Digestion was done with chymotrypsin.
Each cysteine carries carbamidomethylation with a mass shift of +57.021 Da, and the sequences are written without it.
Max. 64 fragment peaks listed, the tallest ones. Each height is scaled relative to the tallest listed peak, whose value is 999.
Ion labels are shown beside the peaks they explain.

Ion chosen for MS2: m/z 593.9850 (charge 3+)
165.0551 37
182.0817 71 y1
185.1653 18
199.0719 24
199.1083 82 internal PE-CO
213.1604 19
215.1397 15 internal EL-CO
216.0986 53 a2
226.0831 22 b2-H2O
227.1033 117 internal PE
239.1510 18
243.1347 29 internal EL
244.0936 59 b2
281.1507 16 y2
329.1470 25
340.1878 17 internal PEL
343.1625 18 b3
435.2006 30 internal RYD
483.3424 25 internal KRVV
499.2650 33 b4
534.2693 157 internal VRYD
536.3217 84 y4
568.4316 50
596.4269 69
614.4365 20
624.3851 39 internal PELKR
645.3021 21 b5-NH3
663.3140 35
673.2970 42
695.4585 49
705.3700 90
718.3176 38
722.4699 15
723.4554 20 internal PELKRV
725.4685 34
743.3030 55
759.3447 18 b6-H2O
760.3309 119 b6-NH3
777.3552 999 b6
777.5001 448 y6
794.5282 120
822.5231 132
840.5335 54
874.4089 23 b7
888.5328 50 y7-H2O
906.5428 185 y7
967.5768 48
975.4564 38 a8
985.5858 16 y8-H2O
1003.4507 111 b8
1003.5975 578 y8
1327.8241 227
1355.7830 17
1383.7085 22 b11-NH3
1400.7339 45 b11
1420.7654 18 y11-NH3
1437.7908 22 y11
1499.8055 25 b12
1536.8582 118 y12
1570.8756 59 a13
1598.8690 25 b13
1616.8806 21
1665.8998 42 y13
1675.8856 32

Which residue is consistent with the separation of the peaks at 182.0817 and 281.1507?
A gap of 99.0690 fits valine (V), residue mass 99.0684.

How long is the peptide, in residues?
The peptide is 14 residues long.

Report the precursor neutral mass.
1778.933 Da [(m/z − 1.00728) × 3].

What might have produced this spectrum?
NEVRYDPELKRVVY
Match probability: 99%
Competing matches: none